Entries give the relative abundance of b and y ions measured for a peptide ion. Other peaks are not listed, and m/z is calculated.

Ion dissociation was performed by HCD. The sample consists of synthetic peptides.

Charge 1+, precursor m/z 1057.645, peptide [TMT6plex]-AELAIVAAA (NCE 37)
301.207/130 "b1"
430.250/450 "b2"
543.334/480 "b3"
614.371/1000 "b4"
727.455/410 "b5"
826.524/160 "b6"
897.561/70 "b7"
968.598/10 "b8"